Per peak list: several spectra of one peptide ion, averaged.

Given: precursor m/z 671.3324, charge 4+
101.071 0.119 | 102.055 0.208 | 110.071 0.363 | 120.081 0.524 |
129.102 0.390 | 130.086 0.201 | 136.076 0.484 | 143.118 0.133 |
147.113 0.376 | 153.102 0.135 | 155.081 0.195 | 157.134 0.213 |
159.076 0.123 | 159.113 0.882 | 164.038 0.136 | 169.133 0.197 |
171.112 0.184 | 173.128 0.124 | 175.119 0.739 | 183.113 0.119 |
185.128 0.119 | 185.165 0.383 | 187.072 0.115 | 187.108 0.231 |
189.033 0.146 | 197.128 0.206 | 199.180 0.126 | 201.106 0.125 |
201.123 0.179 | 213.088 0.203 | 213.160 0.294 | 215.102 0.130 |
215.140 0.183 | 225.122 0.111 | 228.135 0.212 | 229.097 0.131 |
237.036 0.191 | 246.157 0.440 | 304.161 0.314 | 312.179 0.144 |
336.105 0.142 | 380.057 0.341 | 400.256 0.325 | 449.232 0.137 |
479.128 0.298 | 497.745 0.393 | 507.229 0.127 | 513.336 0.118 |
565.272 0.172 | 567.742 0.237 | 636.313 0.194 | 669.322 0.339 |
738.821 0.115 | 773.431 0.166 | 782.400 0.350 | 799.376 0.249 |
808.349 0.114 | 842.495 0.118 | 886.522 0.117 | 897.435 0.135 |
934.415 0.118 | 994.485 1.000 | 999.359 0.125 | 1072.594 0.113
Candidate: IVLQLDGEEIVDC[Hex]VPDIGYHHR (high)
Formula: C117H184N30O40S
Cleavages seen: 8 of 21
Protein match: NADH-quinone oxidoreductase subunit C/D (nuoC, P33599)
Organism: Escherichia coli
Stretches of unproven order: I1-V2, L3-V14, G18-Y19
Fragment assignments: 175.119 is y1+, 312.179 is y2+, 449.232 is y3+, 225.122 is y3++, 669.322 is y5+, 782.400 is y6+, 897.435 is y7+, 994.485 is y8+, 497.745 is y8++, 213.160 is b2+, 185.165 is a2+, 101.071 is imm(Q), 102.055 is imm(E), 110.071 is imm(H), 136.076 is imm(Y)

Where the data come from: The sample analysed here came from Escherichia coli. The technique used to fragment the peptides was HCD.